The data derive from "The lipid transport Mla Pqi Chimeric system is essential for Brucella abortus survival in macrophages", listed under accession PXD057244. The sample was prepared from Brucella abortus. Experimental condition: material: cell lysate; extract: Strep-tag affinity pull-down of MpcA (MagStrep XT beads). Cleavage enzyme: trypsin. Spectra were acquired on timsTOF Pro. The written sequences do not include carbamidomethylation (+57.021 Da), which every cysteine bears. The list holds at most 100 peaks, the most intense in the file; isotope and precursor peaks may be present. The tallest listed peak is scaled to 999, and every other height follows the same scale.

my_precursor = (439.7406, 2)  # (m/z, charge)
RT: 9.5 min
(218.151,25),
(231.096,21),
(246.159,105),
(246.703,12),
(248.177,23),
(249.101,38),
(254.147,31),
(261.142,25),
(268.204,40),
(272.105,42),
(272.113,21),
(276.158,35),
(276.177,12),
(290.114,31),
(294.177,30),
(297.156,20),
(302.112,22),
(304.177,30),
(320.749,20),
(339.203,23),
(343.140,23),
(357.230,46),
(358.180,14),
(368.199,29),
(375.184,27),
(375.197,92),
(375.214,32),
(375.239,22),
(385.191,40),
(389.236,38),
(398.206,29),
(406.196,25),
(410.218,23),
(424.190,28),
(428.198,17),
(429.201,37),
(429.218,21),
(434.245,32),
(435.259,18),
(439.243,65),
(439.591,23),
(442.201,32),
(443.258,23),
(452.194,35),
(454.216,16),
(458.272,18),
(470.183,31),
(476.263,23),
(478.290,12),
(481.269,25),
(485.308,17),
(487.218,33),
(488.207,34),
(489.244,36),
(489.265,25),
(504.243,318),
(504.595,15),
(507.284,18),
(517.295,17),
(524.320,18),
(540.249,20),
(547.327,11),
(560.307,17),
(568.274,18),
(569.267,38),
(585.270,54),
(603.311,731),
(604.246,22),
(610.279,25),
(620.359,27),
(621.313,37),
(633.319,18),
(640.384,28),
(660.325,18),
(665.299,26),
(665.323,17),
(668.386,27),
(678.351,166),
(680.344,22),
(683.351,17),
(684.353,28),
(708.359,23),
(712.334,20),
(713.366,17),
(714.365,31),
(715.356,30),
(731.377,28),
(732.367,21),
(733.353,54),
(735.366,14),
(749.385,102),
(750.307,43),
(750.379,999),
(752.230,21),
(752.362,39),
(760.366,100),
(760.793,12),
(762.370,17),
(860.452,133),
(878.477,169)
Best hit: KFVEEAR
Estimated probability: 0.99
Molecular formula: C39H63N11O12
Theoretical neutral mass: 877.4658 Da
Precursor error: +1.0 ppm
Intensity explained: 51%
Protein: Leu/Ile/Val-binding protein homolog 6 (BruAb2_0578, Q578E0)
Organism: Brucella abortus
Measured neutral mass: 877.467 Da
Peak annotations: y(2) at 246.159; a(2) at 248.177; b(3)-H2O at 357.230; y(3) at 375.197; b(3) at 375.239; internal-VEEA at 429.201; y(4)-NH3 at 487.218; y(4) at 504.243; y(5) at 603.311; b(5) at 633.319; y(6)-H2O at 732.367; y(6)-NH3 at 733.353; y(6) at 750.379; precursor at 878.477